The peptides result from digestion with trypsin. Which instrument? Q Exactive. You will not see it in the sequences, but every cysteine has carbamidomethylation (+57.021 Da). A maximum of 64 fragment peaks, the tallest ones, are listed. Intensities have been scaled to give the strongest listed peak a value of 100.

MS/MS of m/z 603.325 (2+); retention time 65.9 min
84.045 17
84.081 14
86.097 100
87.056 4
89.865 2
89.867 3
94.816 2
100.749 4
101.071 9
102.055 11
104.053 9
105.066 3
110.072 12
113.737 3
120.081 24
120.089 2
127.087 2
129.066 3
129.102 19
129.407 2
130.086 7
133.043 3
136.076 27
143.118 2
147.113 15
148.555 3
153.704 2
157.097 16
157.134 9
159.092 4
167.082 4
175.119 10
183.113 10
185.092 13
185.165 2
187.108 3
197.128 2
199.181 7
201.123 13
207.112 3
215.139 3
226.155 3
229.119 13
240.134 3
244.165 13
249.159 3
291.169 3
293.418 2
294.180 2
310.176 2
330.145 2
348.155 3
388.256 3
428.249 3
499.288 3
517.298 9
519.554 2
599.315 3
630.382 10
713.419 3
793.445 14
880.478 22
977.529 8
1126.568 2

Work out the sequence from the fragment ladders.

The precursor has m/z 603.325 and charge 2+, which gives a neutral mass of 1204.635 Da.

Take water plus a proton (19.018) as the start and read the y series from the C-terminus:
y1 147.113: +128.095 = K
y3 388.256: +241.143 = possibly L/I + Q
y4 517.298: +129.042 = E
y5 630.382: +113.084 = L/I
y6 793.445: +163.063 = Y
y7 880.478: +87.033 = S
y8 977.529: +97.051 = P
Final y -> MH+: 228.11 = possibly D + L/I, or E + V

What the steps support is <228.11>PSYLE<241.143>K; they leave the rest open. L is written for L/I.

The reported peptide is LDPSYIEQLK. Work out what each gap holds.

- LD: calculated 228.111, observed 228.11
- QL: calculated 241.143, observed 241.143
The peptide's calculated mass is 1204.634 Da.

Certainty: 99%
Fragment annotation: 84.05 is imm E-H2O; 84.08 is imm K-NH3; 86.10 is imm L/I; 101.07 is imm Q; 102.06 is imm E; 129.10 is y1-H2O; 130.09 is y1-NH3; 136.08 is imm Y; 147.11 is y1; 157.10 is PS-CO internal; 167.08 is PS-H2O internal; 185.09 is PS internal; 201.12 is a2; 229.12 is b2; 330.15 is PSY-H2O internal; 348.16 is PSY internal; 388.26 is y3; 499.29 is y4-H2O; 517.30 is y4; 630.38 is y5; 793.45 is y6; 880.48 is y7; 977.53 is y8